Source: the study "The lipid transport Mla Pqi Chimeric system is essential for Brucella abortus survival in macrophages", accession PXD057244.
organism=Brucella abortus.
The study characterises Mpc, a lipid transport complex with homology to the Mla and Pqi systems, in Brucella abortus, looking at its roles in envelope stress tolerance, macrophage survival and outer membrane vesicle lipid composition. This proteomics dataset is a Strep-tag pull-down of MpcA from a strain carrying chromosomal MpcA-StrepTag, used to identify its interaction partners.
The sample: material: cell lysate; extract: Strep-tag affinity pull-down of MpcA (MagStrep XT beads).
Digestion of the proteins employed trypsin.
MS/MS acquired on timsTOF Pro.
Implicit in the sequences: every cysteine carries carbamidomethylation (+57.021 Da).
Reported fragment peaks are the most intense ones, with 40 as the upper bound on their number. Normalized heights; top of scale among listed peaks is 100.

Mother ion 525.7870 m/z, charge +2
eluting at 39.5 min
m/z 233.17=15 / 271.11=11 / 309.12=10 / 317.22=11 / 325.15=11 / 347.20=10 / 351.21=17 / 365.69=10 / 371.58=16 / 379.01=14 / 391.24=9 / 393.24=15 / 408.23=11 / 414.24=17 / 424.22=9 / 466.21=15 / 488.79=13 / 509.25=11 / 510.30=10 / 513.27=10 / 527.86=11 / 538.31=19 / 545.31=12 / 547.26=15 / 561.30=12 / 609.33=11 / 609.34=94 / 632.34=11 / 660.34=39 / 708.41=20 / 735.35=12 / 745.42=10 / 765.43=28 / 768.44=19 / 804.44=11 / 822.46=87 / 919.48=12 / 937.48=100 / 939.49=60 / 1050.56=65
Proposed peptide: LN[Deamidated]GGVAFLMK
Estimated confidence: 0.99
Modifications: deamidation on N2
Chemical formula: C48H79N11O13S
Monoisotopic mass: 1049.5580 Da
Share of listed intensity explained: 48%
Bond coverage: 7 of 9
Protein match: Dihydrolipoyl dehydrogenase (lpdA-1, Q57D13)
Residues: 95-104
Species: Brucella abortus
Order not fixed by the main ion series: L8-K10
Fragment annotation: 391.24 [y3 +LMK] | 538.31 [y4 +F] | 609.34 [y5 +A] | 708.41 [y6 +V] | 765.43 [y7 +G] | 822.46 [y8 +G] | 937.48 [y9 +N[Deamidated]] | 513.27 [b6] | 660.34 [b7 +F] | 325.15 [b4-H2O] | 424.22 [b5-H2O]